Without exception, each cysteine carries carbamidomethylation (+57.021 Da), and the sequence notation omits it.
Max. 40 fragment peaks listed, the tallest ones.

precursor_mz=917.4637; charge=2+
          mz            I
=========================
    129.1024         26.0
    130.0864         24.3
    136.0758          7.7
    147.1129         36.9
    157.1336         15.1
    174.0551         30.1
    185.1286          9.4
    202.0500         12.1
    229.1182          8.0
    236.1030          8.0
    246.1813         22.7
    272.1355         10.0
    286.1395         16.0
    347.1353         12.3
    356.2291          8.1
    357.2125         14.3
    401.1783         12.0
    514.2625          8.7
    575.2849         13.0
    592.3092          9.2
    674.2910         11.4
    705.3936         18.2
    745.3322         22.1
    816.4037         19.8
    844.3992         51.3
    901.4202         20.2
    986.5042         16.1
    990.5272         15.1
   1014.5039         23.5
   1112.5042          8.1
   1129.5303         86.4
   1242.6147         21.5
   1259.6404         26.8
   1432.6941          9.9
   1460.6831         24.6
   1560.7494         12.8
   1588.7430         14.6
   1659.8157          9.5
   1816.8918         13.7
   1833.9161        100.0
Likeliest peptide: RDELCAVGLDLW(diox)QVK, 0.90
PTMs: dioxidation on W12
Molecular formula: C79H128N22O26S
Backbone bonds with an ion: 13 of 14
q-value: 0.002
Protein match: Calreticulin (LOC118281274, A0A2H1WNA6)
Organism: Spodoptera frugiperda
Neutral mass: 1832.913 Da
Interpreted peaks:
m/z 129.1024: y1-H2O
m/z 130.0864: y1-NH3
m/z 147.1129: y1
m/z 229.1182: int(LD)
m/z 246.1813: y2
m/z 272.1355: b2
m/z 286.1395: int(GLD)
m/z 347.1353: int(W(diox)Q)
m/z 356.2291: y3-H2O
m/z 357.2125: y3-NH3
m/z 401.1783: b3
m/z 514.2625: b4
m/z 575.2849: y4-NH3
m/z 592.3092: y4
m/z 674.2910: b5
m/z 705.3936: y5
m/z 745.3322: b6
m/z 816.4037: a7
m/z 844.3992: b7
m/z 901.4202: b8
m/z 986.5042: a9
m/z 990.5272: y8
m/z 1014.5039: b9
m/z 1112.5042: b10-NH3
m/z 1129.5303: b10
m/z 1242.6147: b11
m/z 1432.6941: a12
m/z 1460.6831: b12
m/z 1560.7494: a13
m/z 1588.7430: b13
m/z 1659.8157: y14-H2O
m/z 1833.9161: parent

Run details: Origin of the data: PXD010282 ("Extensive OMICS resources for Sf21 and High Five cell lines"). Species listed for the study: Spodoptera frugiperda and Trichoplusia ni. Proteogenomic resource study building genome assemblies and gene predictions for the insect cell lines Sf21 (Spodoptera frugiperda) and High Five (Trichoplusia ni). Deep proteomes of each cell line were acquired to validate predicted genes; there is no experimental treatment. The sample: strain: Sf21; material: cells; extract: tryptic peptides, high pH reversed-phase prefractionated; method: MaxQuant Andromeda peak list, HCD FTMS. Protein digestion was performed with trypsin. Fragments with a clear isotope pattern were recalculated as singly charged ions.